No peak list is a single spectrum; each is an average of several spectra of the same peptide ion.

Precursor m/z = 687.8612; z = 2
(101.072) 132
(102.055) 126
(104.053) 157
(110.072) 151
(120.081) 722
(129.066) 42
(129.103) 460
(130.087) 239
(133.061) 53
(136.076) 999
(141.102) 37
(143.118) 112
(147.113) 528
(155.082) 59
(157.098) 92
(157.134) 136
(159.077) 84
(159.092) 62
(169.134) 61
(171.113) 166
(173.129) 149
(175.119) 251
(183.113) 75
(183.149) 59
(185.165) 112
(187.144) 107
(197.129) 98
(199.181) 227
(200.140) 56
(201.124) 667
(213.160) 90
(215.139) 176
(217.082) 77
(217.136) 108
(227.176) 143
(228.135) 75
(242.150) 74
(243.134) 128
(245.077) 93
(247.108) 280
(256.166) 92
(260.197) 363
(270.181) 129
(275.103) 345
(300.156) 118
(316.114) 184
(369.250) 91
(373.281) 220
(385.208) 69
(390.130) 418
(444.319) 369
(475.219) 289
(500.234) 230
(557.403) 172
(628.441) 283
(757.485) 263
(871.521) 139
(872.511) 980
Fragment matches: 147.113 y1 | 260.197 y2 | 373.281 y3 | 444.319 y4 | 557.403 y5 | 628.441 y6 | 757.485 y7 | 872.511 y8 | 275.103 b2 | 390.130 b3 | 129.103 y1-18 | 130.087 y1-17 | 247.108 a2 | 199.181 internal LL-28 | 217.082 internal N[Deamidated]E-28 | 227.176 internal LL | 245.077 internal N[Deamidated]E | 256.166 internal AIA | 316.114 internal N[Deamidated]EA | 369.250 internal AIAL | 385.208 internal EAIA | 102.055 E immonium | 136.076 Y immonium
What it could be:
* Q[Gln->pyro-Glu]YDIN[Deamidated]EAIALLK (99%)
Species: Escherichia coli
Order taken from the database: Q1-Y2

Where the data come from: The sample comes from Escherichia coli. The technique used to fragment the peptides was HCD.